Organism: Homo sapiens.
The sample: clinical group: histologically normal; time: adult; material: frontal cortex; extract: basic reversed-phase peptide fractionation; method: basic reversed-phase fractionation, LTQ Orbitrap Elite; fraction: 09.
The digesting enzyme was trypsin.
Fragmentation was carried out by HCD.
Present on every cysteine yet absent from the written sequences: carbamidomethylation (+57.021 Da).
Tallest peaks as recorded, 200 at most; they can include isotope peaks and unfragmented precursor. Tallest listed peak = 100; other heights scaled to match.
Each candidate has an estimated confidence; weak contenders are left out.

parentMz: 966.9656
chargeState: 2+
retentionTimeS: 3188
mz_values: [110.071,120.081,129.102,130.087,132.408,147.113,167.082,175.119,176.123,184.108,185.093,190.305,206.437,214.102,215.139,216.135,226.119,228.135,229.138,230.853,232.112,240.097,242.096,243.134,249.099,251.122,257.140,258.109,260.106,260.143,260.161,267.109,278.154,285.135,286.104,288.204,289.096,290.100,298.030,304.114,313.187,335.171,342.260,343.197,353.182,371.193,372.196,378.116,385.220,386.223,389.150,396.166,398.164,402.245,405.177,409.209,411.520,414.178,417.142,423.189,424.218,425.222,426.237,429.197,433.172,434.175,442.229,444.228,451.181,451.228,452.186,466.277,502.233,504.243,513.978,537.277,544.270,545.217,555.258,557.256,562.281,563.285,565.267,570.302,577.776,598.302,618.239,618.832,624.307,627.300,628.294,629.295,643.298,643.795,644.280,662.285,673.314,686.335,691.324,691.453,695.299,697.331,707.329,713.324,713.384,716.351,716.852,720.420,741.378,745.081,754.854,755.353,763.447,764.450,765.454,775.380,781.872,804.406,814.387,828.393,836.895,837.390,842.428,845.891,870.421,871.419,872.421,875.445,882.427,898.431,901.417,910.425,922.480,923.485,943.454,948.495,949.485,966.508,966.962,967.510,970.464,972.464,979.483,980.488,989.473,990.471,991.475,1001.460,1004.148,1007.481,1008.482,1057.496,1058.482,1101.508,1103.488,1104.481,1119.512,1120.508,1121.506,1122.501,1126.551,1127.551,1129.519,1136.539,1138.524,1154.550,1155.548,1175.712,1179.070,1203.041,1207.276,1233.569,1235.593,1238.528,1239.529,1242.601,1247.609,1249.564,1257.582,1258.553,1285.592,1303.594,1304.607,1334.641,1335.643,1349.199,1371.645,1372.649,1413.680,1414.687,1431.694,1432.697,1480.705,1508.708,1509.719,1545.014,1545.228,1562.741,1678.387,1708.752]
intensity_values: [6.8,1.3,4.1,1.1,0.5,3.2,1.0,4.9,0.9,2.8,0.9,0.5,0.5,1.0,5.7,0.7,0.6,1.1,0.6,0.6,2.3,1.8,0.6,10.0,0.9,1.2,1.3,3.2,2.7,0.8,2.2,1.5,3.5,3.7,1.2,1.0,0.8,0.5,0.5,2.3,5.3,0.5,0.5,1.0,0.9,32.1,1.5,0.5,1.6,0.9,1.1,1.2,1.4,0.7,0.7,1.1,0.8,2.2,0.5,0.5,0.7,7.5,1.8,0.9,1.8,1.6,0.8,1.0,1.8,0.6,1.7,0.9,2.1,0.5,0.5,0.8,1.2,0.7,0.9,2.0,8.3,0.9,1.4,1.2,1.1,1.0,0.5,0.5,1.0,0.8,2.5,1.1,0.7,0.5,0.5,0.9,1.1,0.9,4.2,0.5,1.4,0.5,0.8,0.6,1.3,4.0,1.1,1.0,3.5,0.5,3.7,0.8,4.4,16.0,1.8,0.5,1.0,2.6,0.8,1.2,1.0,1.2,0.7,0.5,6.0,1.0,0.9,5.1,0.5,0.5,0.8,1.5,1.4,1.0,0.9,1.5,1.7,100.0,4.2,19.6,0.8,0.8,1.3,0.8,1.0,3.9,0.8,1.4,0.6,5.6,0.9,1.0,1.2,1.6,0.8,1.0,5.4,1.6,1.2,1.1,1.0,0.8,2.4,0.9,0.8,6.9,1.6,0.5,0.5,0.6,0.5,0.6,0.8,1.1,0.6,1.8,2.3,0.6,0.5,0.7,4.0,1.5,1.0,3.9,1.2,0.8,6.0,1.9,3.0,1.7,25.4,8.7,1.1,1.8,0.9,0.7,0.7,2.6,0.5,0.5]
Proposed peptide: LEQMPSKEDAIEHFMK [99%]
Mods: none
Calculated mass: 1931.9121 Da
Intensity explained: 48%
Bond coverage: 15 of 15
Assigned peaks:
  371.193 b3
  1431.694 y12
  243.134 b2
  1432.697 y12 iso1
  562.281 y4
  425.222 y3
  110.071 imm H
  1371.645 b12
  215.139 a2
  1119.512 y9
  313.187 PSK internal
  875.445 y7
  691.324 y5
  966.962 p++
  129.102 y1-H2O
  716.351 y12++
  990.471 y8
  1334.641 y11
  285.135 HF internal
  754.854 b13++
  278.154 y2
  147.113 y1
  258.109 EQ internal
  1413.680 y12-H2O
  260.106 QM internal
  1562.741 y13
  804.406 y6
  628.294 PSKEDA internal
  1129.519 b10
  232.112 QM-CO internal
  1247.609 y10
  414.178 EHF internal
  502.233 b4
  557.256 PSKED internal
  1372.649 b12 iso1
  1242.601 b11
  240.097 EQ-H2O internal
  1508.708 b13
  1414.687 y12-H2O iso1
  1101.508 y9-H2O
  1120.508 y9 iso1
  372.196 b3 iso1
  267.109 EH internal
  910.425 y15++
  565.267 b10++
  120.081 imm F
  257.140 HF-CO internal
  544.270 y4-H2O
  828.393 b14++
  837.390 y14-NH3++
  1335.643 y11 iso1
  1121.506 y9 iso2
  1058.482 b9
  396.166 EHF-H2O internal
  673.314 y5-H2O
  629.295 PSKEDA internal iso1
  1480.705 a13
  130.087 y1-NH3
  716.852 y12++ iso1
  389.150 EQM internal
  1122.501 y9 iso3
  624.307 y10++
  343.197 a3
  781.872 y13++
  836.895 y14-H2O++
  444.228 MPSK internal
  167.082 PS-H2O internal
  353.182 b3-H2O
  429.197 EDAI internal
  1509.719 b13 iso1
  943.454 b8
  563.285 y4 iso1
  185.093 PS internal
  249.099 EH-H2O internal
  901.417 y15-H2O++
  755.353 b13++ iso1
  972.464 y8-H2O
  991.475 y8 iso1
  442.229 PSKE internal
  260.143 y2-H2O
  216.135 SK internal
  545.217 EHFM internal
  451.228 AIEH internal